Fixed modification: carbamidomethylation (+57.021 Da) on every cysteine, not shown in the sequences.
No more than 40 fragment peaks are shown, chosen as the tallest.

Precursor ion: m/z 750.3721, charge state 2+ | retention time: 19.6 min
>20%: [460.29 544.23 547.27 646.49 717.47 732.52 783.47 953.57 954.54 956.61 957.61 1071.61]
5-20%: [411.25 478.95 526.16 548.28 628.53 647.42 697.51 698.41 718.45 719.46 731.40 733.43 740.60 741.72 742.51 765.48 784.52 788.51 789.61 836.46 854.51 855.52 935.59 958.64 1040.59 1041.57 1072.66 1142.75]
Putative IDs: {"EDIADPAAAVSPTSR": "99%"}
Modifications: none
Calculated monoisotopic mass: 1498.7264 Da
Intensity explained: 84%
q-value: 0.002
Observed mass: 1498.730 Da
Order not shown by the fragments: E1-I3, P6-A7, P12-R15
Peak identities:
411.25 → b4-H2O
460.29 → y4
478.95 → y10++
544.23 → b5
547.27 → y5
548.28 → y5 isotope
646.49 → y6
647.42 → y6 isotope
717.47 → y7
718.45 → y7 isotope
741.72 → parent-H2O++
765.48 → b8-H2O
783.47 → b8
784.52 → b8 isotope
788.51 → y8
789.61 → y8 isotope
836.46 → b9-H2O
854.51 → b9
855.52 → b9 isotope
935.59 → b10-H2O
953.57 → b10
954.54 → b10 isotope
956.61 → y10
957.61 → y10 isotope
1040.59 → b11
1071.61 → y11
1072.66 → y11 isotope
1142.75 → y12

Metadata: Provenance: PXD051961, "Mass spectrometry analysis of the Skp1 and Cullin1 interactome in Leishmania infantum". Taxon: Leishmania infantum. Conditions of this sample: material: promastigote cells; genotype: 3xmyc-mCherry::SKP1 tagged; treatment: anti-myc pull-down, bait SKP1; extract: anti-myc immunoprecipitate, on-bead tryptic digest. The proteins had been digested by trypsin. The measurements used LTQ Orbitrap Velos as the mass spectrometer and CID for fragmentation. Low-resolution MS/MS; allow 0.5 m/z on fragment masses.